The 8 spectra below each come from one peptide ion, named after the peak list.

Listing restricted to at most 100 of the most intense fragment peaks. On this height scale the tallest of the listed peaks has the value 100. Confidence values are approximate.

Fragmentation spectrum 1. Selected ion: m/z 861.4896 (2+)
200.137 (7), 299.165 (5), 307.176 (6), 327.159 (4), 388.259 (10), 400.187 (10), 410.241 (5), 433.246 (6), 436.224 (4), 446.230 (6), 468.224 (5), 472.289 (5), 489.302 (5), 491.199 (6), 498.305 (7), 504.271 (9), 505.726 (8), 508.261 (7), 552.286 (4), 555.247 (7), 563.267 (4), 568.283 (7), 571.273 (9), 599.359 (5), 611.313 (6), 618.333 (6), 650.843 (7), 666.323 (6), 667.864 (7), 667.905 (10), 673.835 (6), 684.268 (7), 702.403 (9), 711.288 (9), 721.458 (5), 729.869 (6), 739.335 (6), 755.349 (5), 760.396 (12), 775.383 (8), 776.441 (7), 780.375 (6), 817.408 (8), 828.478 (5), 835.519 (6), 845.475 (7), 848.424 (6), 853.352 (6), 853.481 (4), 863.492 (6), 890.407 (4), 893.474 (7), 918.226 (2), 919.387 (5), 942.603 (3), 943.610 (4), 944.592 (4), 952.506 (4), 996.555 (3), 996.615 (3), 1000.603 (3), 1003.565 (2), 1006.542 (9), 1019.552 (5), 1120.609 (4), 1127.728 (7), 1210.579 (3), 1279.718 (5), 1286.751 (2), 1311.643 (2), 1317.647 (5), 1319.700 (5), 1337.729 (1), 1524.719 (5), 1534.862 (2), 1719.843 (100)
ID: AVQHC[+57.0215]LALLNLTLQK
Certainty: 90%
Lower-ranked matches: nothing close
Elemental formula: C76H132N22O21S | Neutral mass: 1720.965 Da
Interpreted peaks: 388.259: y3 | 436.224: b4 | 489.302: y4 | 552.286: b10-NH3^2+ | 667.864: b12^2+ | 776.441: y13^2+ | 780.375: b7 | 893.474: b8 | 942.603: y8 | 996.615: y9-NH3 | 1006.542: b9 | 1120.609: b10 | 1286.751: y11 | 1534.862: y13-NH3

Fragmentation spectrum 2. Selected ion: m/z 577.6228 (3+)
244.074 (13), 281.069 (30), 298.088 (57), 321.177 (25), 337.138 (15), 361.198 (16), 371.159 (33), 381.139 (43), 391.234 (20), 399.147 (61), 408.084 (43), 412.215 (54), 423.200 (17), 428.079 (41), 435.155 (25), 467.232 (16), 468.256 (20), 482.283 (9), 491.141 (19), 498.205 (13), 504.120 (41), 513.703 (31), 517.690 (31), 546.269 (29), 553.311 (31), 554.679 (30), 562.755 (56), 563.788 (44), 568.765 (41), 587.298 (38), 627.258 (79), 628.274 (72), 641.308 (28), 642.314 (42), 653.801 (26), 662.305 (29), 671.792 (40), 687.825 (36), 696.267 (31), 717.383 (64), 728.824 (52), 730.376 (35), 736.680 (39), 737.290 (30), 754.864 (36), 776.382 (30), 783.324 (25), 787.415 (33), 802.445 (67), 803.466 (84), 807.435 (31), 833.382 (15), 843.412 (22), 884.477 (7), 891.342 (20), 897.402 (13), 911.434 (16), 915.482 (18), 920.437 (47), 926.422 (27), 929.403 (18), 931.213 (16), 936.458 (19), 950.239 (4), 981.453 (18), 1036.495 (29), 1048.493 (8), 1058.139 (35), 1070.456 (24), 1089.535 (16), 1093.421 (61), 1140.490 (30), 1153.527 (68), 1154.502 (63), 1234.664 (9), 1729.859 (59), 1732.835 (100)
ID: C[+57.0215]HTVESSKPNSLMLK
Certainty: 99%
Lower-ranked matches: nothing close
Elemental formula: C72H123N21O24S2 | Neutral mass: 1729.847 Da
Interpreted peaks: 381.139: b3-H2O | 391.234: y3 | 399.147: b3 | 498.205: b4 | 627.258: b5 | 662.305: b12-NH3^2+ | 696.267: b6-H2O | 717.383: y13^2+ | 783.324: b7-H2O | 802.445: y7 | 929.403: b8 | 1140.490: b10

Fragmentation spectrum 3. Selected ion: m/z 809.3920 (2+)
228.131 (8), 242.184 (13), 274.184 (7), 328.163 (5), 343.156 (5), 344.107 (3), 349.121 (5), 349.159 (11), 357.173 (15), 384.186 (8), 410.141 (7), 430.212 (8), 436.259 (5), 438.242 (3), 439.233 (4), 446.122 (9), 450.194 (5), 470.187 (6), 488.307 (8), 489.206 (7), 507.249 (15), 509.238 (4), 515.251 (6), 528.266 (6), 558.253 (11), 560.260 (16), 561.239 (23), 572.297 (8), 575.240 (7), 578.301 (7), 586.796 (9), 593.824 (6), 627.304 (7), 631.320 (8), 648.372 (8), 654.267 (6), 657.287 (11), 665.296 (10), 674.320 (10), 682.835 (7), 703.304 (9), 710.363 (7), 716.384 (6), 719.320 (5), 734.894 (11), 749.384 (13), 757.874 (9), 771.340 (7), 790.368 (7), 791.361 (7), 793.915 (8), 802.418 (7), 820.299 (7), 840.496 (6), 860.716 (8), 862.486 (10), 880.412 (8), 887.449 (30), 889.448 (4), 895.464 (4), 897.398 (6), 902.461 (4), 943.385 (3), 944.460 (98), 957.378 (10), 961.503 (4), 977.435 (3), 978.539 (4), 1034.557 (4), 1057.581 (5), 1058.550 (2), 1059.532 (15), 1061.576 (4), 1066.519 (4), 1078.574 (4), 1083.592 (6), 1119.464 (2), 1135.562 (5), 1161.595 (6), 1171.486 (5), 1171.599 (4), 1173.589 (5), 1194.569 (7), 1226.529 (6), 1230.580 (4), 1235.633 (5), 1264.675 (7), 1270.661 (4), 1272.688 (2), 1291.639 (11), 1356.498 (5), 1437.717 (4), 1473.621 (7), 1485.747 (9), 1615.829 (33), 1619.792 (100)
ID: SMEVNLGPC[+57.0215]LQDVR
Certainty: 90%
Lower-ranked matches: nothing close
Elemental formula: C66H112N20O23S2 | Neutral mass: 1616.769 Da
Interpreted peaks: 274.184: y2 | 561.239: b5 | 657.287: b6-NH3 | 674.320: b6 | 887.449: y7 | 944.460: y8 | 1171.599: y10 | 1270.661: y11

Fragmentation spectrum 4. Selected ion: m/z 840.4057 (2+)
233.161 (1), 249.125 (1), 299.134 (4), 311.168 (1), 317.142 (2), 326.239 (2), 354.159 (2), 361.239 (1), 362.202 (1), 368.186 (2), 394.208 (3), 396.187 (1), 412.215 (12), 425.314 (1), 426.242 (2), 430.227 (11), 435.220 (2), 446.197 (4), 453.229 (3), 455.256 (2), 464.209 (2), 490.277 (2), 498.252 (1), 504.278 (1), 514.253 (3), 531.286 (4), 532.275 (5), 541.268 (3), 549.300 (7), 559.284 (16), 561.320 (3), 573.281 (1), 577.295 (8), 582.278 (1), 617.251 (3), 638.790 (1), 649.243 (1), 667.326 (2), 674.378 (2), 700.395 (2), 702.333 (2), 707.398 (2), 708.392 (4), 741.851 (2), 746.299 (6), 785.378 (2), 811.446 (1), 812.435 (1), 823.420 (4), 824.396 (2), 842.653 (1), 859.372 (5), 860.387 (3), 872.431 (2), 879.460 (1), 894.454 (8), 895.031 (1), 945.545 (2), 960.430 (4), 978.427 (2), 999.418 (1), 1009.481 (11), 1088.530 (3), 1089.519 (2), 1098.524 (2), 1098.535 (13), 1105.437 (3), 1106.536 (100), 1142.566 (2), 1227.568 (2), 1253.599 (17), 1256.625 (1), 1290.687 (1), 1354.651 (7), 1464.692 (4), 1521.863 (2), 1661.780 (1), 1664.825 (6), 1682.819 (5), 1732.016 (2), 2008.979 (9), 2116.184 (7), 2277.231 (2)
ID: [-17.0265]-QLEVEPEGLEPEAEK
Certainty: 90%
Lower-ranked matches: nothing close
Elemental formula: C73H114N16O29 | Neutral mass: 1678.797 Da
Interpreted peaks: 354.159: b3 | 435.220: b4-H2O | 453.229: b4 | 573.281: y5 | 582.278: b5 | 702.333: y6 | 872.431: y8 | 1089.519: b10-H2O | 1098.535: y10 | 1227.568: y11

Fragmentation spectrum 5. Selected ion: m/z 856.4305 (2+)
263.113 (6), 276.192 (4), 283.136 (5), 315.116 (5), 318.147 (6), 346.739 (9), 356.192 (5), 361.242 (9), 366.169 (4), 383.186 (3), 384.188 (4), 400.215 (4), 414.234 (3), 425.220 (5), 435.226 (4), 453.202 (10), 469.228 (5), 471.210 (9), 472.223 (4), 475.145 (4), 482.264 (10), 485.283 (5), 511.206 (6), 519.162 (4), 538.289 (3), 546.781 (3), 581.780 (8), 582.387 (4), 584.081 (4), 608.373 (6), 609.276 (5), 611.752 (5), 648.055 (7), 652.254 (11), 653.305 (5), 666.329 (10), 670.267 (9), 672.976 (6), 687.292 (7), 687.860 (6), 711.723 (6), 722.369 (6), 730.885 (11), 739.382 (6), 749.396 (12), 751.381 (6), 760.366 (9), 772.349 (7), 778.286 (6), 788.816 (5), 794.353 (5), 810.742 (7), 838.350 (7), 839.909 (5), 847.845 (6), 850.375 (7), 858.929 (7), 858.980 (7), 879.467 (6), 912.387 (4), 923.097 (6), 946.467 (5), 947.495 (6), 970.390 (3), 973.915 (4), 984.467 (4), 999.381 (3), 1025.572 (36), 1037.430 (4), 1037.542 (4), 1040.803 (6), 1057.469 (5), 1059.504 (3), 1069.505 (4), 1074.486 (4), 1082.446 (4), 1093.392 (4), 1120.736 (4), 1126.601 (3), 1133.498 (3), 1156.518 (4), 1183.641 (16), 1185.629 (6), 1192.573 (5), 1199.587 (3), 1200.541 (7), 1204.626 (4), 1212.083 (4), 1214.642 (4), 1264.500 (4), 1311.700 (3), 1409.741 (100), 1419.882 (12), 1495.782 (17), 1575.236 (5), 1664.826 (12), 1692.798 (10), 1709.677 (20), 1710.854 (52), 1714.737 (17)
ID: DTSPQGTPYQYILTK
Certainty: 90%
Lower-ranked matches: nothing close
Elemental formula: C77H118N18O26 | Neutral mass: 1710.846 Da
Interpreted peaks: 361.242: y3 | 511.206: b5-H2O | 670.267: b7-NH3 | 687.292: b7 | 739.382: y13-H2O^2+ | 1025.572: y8 | 1057.469: b10-H2O | 1126.601: y9 | 1183.641: y10 | 1311.700: y11 | 1495.782: y13

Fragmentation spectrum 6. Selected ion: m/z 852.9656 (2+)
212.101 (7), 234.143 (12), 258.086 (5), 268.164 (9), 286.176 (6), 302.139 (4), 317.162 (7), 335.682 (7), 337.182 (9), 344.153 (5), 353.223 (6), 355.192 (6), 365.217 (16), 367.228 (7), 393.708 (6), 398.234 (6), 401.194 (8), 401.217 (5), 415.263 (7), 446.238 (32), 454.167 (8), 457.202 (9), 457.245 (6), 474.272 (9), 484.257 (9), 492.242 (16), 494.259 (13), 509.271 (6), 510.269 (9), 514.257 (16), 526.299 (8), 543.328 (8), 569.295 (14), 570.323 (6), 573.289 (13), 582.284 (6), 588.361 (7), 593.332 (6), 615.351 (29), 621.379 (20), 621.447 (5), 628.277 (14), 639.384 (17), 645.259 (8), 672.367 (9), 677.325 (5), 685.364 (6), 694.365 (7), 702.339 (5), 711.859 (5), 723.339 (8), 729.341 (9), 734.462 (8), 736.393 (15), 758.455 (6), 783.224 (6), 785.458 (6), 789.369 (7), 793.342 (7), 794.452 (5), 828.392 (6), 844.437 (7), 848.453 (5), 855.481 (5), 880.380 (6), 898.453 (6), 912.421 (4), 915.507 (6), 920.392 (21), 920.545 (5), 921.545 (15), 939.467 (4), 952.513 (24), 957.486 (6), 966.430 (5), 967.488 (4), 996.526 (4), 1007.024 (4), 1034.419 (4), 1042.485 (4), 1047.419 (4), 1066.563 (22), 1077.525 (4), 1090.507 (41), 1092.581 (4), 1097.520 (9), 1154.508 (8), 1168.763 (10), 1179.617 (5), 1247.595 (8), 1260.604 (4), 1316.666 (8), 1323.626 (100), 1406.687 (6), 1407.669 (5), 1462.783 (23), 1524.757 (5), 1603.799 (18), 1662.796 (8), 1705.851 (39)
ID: LGINQINPVYVEAFK
Certainty: 99%
Lower-ranked matches: nothing close
Elemental formula: C80H125N19O22 | Neutral mass: 1703.917 Da
Interpreted peaks: 365.217: y3 | 398.234: b4 | 494.259: y4 | 509.271: b5-NH3 | 526.299: b5 | 593.332: y5 | 621.379: b6-H2O | 639.384: b6 | 736.393: b7-NH3 | 952.513: y8 | 1066.563: y9 | 1179.617: y10

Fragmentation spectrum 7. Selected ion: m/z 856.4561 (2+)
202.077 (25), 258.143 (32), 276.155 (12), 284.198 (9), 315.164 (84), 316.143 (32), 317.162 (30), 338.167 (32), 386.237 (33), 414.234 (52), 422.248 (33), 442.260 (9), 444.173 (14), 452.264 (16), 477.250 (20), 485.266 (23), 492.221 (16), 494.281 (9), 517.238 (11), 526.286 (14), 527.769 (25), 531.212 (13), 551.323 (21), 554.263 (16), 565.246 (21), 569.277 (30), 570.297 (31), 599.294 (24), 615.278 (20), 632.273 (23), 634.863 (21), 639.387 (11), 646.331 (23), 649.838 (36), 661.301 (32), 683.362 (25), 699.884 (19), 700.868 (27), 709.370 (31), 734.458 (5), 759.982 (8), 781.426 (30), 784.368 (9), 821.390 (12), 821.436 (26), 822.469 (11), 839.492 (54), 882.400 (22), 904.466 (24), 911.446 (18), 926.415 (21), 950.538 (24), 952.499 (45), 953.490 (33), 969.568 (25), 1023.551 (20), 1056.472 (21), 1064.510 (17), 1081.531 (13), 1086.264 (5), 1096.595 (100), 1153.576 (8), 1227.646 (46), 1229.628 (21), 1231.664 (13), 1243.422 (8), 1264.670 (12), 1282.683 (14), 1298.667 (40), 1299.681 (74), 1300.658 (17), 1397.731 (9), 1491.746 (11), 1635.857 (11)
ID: SNLVAMEQSILHLEK
Certainty: 99%
Lower-ranked matches: nothing close
Elemental formula: C74H126N20O24S | Neutral mass: 1710.898 Da
Interpreted peaks: 202.077: b2 | 258.143: y2-H2O | 276.155: y2 | 284.198: LVA internal | 315.164: b3 | 386.237: a4 | 414.234: b4 | 442.260: QSIL internal | 485.266: b5 | 526.286: y4 | 599.294: b6-NH3 | 639.387: y5 | 649.838: y11^2+ | 734.458: y6-H2O | 822.469: y7-NH3 | 839.492: y7 | 950.538: y8-NH3 | 1096.595: y9 | 1227.646: y10 | 1298.667: y11 | 1397.731: y12

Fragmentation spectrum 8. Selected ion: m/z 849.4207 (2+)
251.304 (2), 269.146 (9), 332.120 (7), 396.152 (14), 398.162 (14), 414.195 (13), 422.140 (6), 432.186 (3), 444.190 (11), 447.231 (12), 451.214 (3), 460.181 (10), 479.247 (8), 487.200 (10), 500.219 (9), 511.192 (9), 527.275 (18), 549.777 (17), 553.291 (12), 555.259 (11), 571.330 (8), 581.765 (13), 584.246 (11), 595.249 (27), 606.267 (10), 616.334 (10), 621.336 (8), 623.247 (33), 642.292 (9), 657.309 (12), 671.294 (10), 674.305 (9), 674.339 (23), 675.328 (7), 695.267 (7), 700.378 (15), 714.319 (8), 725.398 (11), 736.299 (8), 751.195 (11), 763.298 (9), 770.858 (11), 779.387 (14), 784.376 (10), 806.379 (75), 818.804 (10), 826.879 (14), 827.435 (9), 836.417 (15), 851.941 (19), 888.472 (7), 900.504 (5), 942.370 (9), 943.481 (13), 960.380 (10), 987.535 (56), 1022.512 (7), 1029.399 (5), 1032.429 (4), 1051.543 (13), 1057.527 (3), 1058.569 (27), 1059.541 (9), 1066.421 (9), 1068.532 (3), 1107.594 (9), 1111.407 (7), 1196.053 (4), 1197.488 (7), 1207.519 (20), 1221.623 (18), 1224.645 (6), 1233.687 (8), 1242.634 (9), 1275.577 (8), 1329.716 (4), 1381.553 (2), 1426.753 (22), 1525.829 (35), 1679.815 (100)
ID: QAYNYASLLFQHSR
Certainty: 90%
Lower-ranked matches: nothing close
Elemental formula: C77H112N22O22 | Neutral mass: 1696.827 Da
Interpreted peaks: 460.181: b4-NH3 | 527.275: y4 | 623.247: b5-NH3 | 657.309: y5-NH3 | 674.339: y5 | 900.504: y7 | 987.535: y8 | 1058.569: y9 | 1221.623: y10

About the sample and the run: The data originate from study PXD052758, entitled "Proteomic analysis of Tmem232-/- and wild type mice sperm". Taxon: Mus musculus. The digest was prepared with trypsin. The measurements were made on timsTOF Pro. Charge deconvolution was applied to those fragments whose charge was readable.